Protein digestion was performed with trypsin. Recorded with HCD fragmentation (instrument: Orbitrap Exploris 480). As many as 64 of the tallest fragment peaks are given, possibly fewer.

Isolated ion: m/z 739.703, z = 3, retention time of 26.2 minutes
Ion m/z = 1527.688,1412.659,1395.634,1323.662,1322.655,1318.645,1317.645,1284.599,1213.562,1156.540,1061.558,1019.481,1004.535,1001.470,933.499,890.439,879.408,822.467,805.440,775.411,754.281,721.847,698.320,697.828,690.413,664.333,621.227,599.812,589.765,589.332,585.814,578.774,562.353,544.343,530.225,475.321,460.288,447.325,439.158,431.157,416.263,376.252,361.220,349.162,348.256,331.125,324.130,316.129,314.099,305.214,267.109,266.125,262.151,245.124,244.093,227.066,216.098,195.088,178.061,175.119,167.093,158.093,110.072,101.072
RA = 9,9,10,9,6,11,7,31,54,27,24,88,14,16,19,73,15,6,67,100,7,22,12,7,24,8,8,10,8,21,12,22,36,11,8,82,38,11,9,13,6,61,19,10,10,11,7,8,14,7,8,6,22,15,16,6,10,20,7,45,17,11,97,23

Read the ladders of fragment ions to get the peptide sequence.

Precursor (3+) at m/z 739.703: neutral mass 2216.087 Da.

In the y series, reading runs from the C-terminus and begins at water plus a proton (19.018):
y1 175.119: +156.101 = R
y2 262.151: +87.032 = S
y3 361.220: +99.069 = V
y4 460.288: +99.068 = V
y5 589.332: +129.044 = E
y6 775.411: +186.079 = W
y7 890.439: +115.028 = D
y8 1019.481: +129.042 = E
y9 1156.540: +137.059 = H
y10 1213.562: +57.022 = G
y11 1284.599: +71.037 = A
y12 1412.659: +128.060 = Q
y13 1527.688: +115.029 = D
Going from the last y ion to the whole peptide (MH+): 689.41 = a gap (residues unknown)

b fragments, read from the N-terminus, starting with one proton (1.007):
b1 376.252: +375.245 = A with the terminal +304.21
b2 475.321: +99.069 = V
b3 562.353: +87.032 = S
b4 690.413: +128.060 = Q
b5 805.440: +115.027 = D
b6 933.499: +128.059 = Q
b7 1004.535: +71.036 = A
b8 1061.558: +57.023 = G

Peptide matched to the spectrum: [TMTpro]-AVSQDQAGHEDWEVVSR, computed mass 2216.078 Da.

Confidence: almost certain
Explained peaks:
| m/z | ion |
|---|---|
| 101.07 | imm Q |
| 110.07 | imm H |
| 158.09 | y1-NH3 |
| 167.09 | int GH-CO |
| 175.12 | y1 |
| 195.09 | int GH |
| 216.10 | int SQ |
| 244.09 | int QD |
| 245.12 | y2-NH3 |
| 262.15 | y2 |
| 266.13 | int AGH |
| 267.11 | int HE |
| 305.21 | intact tag |
| 316.13 | int WE |
| 324.13 | int GHE |
| 331.13 | int SQD |
| 348.26 | a1 |
| 361.22 | y3 |
| 376.25 | b1 |
| 431.16 | int EDW |
| 439.16 | int GHED |
| 447.33 | a2 |
| 460.29 | y4 |
| 475.32 | b2 |
| 530.23 | int DWEV |
| 544.34 | b3-H2O |
| 562.35 | b3 |
| 578.77 | y9 2+ |
| 589.33 | y5 |
| 599.81 | b9 2+ |
| 664.33 | b10 2+ |
| 690.41 | b4 |
| 697.83 | y12-H2O 2+ |
| 698.32 | y12-NH3 2+ |
| 721.85 | b11 2+ |
| 775.41 | y6 |
| 805.44 | b5 |
| 879.41 | b13 2+ |
| 890.44 | y7 |
| 933.50 | b6 |
| 1001.47 | y8-H2O |
| 1004.54 | b7 |
| 1019.48 | y8 |
| 1061.56 | b8 |
| 1156.54 | y9 |
| 1213.56 | y10 |
| 1284.60 | y11 |
| 1395.63 | y12-NH3 |
| 1412.66 | y12 |
| 1527.69 | y13 |